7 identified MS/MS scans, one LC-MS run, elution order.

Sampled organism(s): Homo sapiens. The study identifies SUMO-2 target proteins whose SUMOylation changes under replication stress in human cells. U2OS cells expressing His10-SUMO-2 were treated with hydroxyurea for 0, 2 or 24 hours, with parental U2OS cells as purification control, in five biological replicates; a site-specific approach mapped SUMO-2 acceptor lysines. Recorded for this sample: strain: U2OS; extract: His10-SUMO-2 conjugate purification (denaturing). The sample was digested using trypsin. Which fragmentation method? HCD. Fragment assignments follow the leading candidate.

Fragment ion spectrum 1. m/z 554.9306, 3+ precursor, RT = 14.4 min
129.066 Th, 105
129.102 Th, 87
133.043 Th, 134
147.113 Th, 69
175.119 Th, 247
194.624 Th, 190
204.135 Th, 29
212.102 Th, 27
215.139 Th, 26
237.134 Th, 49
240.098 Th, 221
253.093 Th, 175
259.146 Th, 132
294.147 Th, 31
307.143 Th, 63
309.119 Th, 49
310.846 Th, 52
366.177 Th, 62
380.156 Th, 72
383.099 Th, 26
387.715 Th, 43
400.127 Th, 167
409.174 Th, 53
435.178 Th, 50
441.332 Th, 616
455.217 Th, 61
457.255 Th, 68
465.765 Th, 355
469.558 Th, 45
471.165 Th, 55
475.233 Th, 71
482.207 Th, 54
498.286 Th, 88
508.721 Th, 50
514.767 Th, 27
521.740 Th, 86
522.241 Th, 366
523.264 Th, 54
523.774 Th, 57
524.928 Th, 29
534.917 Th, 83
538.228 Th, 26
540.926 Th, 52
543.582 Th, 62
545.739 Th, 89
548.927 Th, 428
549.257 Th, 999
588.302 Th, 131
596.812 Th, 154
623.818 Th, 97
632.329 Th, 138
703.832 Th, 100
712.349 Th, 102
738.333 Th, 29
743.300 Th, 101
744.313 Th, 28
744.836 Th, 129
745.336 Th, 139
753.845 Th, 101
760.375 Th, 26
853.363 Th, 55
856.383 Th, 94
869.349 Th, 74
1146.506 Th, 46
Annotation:
mz,ion
133.043,Imm-C(cam)
175.119,y1
194.624,y3 2+
212.102,a2
240.098,b2
259.146,y4 2+
383.099,b3-NH3
387.715,y6 2+
400.127,b3
457.255,y7-NH3 2+
465.765,y7 2+
471.165,b4
475.233,y11 3+
514.767,y8-NH3 2+
548.927,prec-H2O 3+
549.257,prec-NH3 3+
588.302,y9-NH3 2+
596.812,y9 2+
623.818,y10-NH3 2+
632.329,y10 2+
703.832,y11-NH3 2+
712.349,y11 2+
744.836,b12 2+
745.336,b12 2+ isotope
1146.506,b9
Putative peptide: [-17.0265]-QQC[+57.0215]AFDRKEEGRR
Assignment confidence: secure
Runners-up: n/a

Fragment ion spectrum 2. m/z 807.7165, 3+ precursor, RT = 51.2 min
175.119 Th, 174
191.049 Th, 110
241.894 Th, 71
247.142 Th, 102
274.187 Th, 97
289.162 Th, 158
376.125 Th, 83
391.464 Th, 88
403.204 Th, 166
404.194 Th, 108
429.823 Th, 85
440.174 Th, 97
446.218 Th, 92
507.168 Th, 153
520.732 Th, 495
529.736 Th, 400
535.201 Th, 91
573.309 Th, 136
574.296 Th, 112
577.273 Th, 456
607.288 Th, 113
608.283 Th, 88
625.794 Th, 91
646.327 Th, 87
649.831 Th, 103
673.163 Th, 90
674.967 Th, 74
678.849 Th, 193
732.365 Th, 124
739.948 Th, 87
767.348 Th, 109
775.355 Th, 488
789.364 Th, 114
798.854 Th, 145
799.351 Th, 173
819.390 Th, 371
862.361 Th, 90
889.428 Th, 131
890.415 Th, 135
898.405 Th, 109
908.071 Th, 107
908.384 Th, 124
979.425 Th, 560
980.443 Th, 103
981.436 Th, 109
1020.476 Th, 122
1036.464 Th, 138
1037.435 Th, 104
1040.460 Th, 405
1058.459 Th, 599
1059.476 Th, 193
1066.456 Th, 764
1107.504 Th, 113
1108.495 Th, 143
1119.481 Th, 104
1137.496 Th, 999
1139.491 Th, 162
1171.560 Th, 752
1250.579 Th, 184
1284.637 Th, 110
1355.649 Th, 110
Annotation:
mz,ion
175.119,y1
191.049,b1
274.187,y2
446.218,b3
520.732,b9-H2O 2+
529.736,b9 2+
577.273,b10-H2O 2+
625.794,y11 2+
732.365,y6
819.390,y7
979.425,y8
1040.460,b9-H2O
1058.459,b9
1066.456,y9
1119.481,y10-H2O
1137.496,y10
1171.560,b10
1250.579,y11
1284.637,b11
Putative peptide: [+43.0058]-M[+15.9949]VRPNQDGTLIASC[+57.0215]SNDQTVR
Assignment confidence: secure
Runners-up: n/a

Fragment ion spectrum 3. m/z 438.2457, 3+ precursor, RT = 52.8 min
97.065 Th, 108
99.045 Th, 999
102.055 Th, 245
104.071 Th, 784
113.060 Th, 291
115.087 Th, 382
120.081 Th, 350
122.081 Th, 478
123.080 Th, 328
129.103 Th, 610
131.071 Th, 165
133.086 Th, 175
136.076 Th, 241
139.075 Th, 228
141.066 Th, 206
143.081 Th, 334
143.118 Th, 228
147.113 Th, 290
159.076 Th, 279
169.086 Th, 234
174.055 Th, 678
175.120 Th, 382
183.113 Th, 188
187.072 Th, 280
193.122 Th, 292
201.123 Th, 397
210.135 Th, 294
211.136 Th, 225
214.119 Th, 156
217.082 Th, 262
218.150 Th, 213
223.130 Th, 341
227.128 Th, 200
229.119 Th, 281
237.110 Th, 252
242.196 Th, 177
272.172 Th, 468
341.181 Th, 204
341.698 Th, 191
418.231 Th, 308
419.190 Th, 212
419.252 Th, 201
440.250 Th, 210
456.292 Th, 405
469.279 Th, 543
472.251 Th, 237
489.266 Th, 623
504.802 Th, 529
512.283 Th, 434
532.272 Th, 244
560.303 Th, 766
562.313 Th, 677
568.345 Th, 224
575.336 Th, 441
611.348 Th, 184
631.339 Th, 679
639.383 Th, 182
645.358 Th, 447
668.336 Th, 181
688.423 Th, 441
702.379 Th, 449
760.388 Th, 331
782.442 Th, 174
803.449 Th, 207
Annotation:
mz,ion
102.055,Imm-E
129.103,y1-H2O
147.113,y1
201.123,y2-NH3
214.119,internal AAA
218.150,y2
341.181,internal PGSV
341.698,b7 2+
418.231,y4
440.250,internal PGSVV
489.266,y5
512.283,b5
560.303,y6
562.313,y13-H2O 2+
611.348,b6
631.339,y7
702.379,y8
Putative peptide: [+43.0058]-KPGSVVAAAAAEAK
Assignment confidence: secure
Runners-up: n/a

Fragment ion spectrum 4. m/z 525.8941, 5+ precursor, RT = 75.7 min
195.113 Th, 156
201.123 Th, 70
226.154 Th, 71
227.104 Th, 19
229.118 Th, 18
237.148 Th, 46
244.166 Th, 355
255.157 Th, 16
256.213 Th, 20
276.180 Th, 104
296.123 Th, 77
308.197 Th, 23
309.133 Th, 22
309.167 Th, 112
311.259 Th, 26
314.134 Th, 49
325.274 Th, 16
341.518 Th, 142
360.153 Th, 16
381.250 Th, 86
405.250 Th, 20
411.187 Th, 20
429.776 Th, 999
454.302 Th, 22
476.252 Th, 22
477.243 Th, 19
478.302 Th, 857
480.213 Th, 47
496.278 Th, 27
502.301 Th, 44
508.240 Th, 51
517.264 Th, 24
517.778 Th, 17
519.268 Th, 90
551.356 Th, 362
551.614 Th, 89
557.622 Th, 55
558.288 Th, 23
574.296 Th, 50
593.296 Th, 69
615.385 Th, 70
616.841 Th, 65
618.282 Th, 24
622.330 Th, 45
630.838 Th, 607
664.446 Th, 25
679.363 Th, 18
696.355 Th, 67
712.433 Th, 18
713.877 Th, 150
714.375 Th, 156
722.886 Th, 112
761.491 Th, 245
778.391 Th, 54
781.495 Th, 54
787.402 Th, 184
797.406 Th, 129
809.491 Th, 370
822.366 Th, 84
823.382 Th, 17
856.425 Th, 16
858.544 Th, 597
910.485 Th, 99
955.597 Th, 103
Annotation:
mz,ion
195.113,internal PP
226.154,y2-H2O
227.104,internal EP
244.166,y2
276.180,y5 2+
296.123,internal PSE-H2O
308.197,internal PPL
314.134,internal PSE
360.153,b4
381.250,y7 2+
405.250,internal PPPL
411.187,internal PSEP
429.776,y8 2+
454.302,y4
477.243,b9 2+
478.302,y9 2+
502.301,internal PPPLP
508.240,internal PSEPP
551.356,y5
557.622,b16 3+
574.296,b11 2+
615.385,internal PPLPPL
630.838,b12 2+
679.363,b13 2+
713.877,b14-H2O 2+
714.375,b14-H2O 2+ isotope
722.886,b14 2+
761.491,y7
778.391,b15-H2O 2+
787.402,b15 2+
856.425,b8
858.544,y8
955.597,y9
Putative peptide: SGNTDKPRPPPLPSEPPPPLPPLPK
Assignment confidence: secure
Runners-up: n/a

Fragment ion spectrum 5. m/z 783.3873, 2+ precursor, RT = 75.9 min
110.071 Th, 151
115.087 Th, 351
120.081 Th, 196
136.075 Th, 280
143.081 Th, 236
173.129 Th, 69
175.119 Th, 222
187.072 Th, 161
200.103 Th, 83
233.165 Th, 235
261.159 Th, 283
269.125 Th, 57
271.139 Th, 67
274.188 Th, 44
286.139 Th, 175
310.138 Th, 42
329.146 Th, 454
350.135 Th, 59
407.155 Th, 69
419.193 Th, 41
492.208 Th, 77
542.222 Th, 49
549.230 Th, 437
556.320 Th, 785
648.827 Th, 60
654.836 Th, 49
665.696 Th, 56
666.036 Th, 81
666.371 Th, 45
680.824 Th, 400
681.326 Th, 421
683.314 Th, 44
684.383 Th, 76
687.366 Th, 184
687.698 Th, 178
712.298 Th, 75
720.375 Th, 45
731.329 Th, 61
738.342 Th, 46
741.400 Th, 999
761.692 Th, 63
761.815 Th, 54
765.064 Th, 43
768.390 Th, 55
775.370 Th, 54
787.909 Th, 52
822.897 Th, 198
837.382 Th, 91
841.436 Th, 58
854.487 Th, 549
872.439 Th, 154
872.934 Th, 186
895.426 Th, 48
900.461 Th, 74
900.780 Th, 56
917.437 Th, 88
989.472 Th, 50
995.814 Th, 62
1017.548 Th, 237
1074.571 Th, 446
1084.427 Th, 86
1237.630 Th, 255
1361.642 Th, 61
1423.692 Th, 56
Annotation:
mz,ion
115.087,a1
136.075,Imm-Y
143.081,b1
175.119,y1
187.072,internal GE
200.103,b2
274.188,y2
329.146,b3
350.135,internal GEY
407.155,internal GEYG
492.208,b4
549.230,b5
556.320,y5
684.383,y6
712.298,b6
741.400,y7
854.487,y8
1017.548,y9
1074.571,y10
1237.630,y11
1423.692,y13
Putative peptide: [+43.0058]-VGEYGYLGQPNAVR
Assignment confidence: secure
Runners-up: n/a

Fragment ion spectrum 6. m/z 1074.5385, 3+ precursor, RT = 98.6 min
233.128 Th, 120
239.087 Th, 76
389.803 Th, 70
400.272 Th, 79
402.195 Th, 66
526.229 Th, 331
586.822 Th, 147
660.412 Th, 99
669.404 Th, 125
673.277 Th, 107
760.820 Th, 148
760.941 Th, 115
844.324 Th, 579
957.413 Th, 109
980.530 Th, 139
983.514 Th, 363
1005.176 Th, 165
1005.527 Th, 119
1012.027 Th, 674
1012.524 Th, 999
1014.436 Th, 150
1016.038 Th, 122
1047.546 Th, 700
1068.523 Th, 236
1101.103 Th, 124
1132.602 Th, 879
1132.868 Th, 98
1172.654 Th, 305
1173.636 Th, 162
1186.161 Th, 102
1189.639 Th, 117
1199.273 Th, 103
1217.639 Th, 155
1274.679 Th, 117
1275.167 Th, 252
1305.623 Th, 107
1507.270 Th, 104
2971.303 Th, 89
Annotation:
mz,ion
400.272,y3
526.229,b5-NH3
586.822,y11 2+
669.404,y6
983.514,y18 2+
1012.027,y19 2+
1012.524,y19 2+ isotope
1047.546,y20 2+
1068.523,prec-H2O 3+
1132.602,y22 2+
1172.654,y11
1217.639,y24 2+
1274.679,y25 2+
Putative peptide: QPPYGMNGLGLAGPAM[+15.9949]DLLHPSVGYPATPRK
Assignment confidence: probable
Runners-up: n/a

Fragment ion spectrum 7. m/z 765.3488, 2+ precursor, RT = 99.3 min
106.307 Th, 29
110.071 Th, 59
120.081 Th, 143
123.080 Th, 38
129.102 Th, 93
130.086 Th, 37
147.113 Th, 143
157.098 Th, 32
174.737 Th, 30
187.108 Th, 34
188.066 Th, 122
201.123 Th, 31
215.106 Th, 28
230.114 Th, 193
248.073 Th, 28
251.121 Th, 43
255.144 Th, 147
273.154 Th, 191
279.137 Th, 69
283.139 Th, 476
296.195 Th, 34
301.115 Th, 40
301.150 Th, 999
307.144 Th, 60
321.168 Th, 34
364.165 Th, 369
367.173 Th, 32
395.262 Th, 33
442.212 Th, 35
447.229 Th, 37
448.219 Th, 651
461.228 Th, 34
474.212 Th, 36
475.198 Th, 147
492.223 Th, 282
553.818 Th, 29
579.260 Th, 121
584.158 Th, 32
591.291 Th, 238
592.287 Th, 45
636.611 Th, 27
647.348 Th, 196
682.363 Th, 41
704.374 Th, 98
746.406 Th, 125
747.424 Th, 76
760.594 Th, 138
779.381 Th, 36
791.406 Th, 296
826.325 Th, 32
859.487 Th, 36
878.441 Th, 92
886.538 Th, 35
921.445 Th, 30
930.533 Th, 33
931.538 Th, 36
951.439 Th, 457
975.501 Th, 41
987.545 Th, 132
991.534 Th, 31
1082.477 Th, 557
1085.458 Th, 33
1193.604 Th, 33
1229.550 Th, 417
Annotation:
mz,ion
120.081,Imm-F
129.102,y1-H2O
130.086,y1-NH3
147.113,y1
188.066,b2
201.123,internal SL
273.154,a3
283.139,b3-H2O
301.150,b3
307.144,y2
364.165,y3
448.219,b4
474.212,y4-H2O
475.198,y4-NH3
492.223,y4
579.260,b5
591.291,y5
704.374,y6
791.406,y7
826.325,b7
951.439,y8
1082.477,y9
1229.550,y10
Putative peptide: [+43.0058]-GSLFMC[+57.0215]SIVQGC[+57.0215]K
Assignment confidence: secure
Runners-up: n/a